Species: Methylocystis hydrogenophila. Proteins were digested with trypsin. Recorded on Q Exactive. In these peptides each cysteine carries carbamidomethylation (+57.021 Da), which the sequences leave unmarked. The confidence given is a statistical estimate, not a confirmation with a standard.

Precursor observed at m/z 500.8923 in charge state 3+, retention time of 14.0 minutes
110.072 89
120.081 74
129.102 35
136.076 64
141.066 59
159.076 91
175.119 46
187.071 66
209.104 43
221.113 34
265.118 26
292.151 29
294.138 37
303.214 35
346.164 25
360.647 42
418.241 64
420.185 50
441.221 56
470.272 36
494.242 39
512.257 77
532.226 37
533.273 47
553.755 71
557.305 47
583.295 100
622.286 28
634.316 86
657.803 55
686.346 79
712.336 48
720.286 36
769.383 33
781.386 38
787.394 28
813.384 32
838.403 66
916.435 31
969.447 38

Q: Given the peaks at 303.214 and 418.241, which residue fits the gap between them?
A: The residue mass of aspartate (D) is 115.027, which matches the gap of 115.027.

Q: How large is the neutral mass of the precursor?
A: The neutral mass is 1499.655 Da, from (m/z − 1.00728) × 3.

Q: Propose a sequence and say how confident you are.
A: GEAHHMGFTDDRK, near certain

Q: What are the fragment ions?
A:
110.07,immonium H
120.08,immonium F
129.10,y1-H2O+
159.08,a2+
187.07,b2+
209.10,internal AH
303.21,y2+
346.16,internal AHH
360.65,b7++
418.24,y3+
532.23,b5+
533.27,y4+
553.76,y9++
622.29,y10++
634.32,y5+
657.80,y11++
720.29,b7+
781.39,y6+
838.40,y7+
969.45,y8+

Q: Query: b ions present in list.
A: b2, b5 and b7.

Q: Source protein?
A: Methanethiol oxidase (F7D13_05165, A0ABX6EF99, Methylocystis rosea), residues 86 to 98.